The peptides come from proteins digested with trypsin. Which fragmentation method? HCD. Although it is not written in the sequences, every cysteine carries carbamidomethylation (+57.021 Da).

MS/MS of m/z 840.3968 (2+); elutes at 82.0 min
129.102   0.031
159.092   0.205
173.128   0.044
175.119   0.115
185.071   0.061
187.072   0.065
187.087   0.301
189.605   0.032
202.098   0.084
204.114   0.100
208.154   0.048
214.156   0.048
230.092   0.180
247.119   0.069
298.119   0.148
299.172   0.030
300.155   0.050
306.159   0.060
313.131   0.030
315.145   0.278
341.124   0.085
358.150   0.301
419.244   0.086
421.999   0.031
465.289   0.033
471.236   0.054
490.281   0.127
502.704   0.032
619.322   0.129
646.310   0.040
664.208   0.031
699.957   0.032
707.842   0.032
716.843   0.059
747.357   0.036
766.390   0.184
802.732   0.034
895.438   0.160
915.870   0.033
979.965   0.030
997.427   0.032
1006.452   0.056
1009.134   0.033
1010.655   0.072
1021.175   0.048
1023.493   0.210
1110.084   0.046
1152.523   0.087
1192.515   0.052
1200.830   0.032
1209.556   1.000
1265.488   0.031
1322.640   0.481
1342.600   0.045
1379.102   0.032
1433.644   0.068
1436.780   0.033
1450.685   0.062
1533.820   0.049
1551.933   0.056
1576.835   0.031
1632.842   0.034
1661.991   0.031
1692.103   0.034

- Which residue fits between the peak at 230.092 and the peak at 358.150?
  Observed difference: 128.058. Matching residue: glutamine (Q). Residue mass: 128.059.

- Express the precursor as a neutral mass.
  It is 1678.779 Da, since (m/z − 1.00728) × 2 gives that value.

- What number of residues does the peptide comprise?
  Residues: 13.

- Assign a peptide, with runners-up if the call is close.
  [+43.0058]-WQIGEQEFEALMR (confidence 99%)

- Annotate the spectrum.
  159.092 (W immonium), 175.119 (y1+), 187.072 (GE internal), 202.098 (a1+), 230.092 (b1+), 299.172 (QIG internal), 300.155 (IGE internal), 306.159 (y2+), 341.124 (b2-NH3+), 358.150 (b2+), 419.244 (y3+), 471.236 (b3+), 490.281 (y4+), 619.322 (y5+), 716.843 (y12-H2O++), 766.390 (y6+), 895.438 (y7+), 1023.493 (y8+), 1209.556 (y10+), 1322.640 (y11+)

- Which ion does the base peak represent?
  Ion: y10+. m/z: 1209.556. Corresponds to the last 10 residues (GEQEFEALMR), charge 1+.

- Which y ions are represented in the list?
  y1, y2, y3, y4, y5, y6, y7, y8, y10 and y11.

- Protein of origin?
  Alpha-adducin (ADD1, P35611), residues 370 to 382.

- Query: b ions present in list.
  b1, b2 and b3.